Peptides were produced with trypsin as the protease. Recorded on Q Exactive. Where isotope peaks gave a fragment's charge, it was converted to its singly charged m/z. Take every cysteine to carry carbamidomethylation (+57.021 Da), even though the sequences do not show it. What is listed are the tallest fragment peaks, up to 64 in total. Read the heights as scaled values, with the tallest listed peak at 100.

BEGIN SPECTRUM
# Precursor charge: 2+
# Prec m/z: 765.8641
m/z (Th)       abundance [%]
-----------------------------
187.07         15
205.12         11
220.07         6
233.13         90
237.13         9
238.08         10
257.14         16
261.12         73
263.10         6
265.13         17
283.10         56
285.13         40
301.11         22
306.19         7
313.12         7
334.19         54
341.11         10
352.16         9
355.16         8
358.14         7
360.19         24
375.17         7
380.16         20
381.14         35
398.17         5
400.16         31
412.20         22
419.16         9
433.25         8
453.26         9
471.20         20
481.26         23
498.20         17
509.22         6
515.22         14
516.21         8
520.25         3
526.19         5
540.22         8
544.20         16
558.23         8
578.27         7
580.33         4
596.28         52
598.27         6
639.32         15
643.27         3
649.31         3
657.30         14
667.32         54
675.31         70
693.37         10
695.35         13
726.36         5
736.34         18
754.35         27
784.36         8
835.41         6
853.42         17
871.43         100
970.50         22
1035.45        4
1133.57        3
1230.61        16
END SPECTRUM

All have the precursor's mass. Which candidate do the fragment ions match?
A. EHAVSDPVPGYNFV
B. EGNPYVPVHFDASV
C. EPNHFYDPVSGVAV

EGNPYVPVHFDASV, choice B.

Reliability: almost certain
Fragment annotation: {"187.07": "b2", "205.12": "y2", "283.10": "b3-H2O", "301.11": "b3", "334.19": "internal-PVH", "360.19": "internal-PYV", "375.17": "internal-NPY", "380.16": "b4-H2O", "381.14": "b4-NH3", "398.17": "b4", "400.16": "internal-HFD", "433.25": "internal-VPVH", "471.20": "internal-HFDA", "481.26": "internal-PVHF", "544.20": "b5-NH3", "596.28": "internal-PVHFD", "643.27": "b6-NH3", "657.30": "y6-H2O", "667.32": "internal-PVHFDA", "675.31": "y6", "693.37": "internal-PYVPVH", "853.42": "y8-H2O", "871.43": "y8", "970.50": "y9", "1133.57": "y10", "1230.61": "y11"}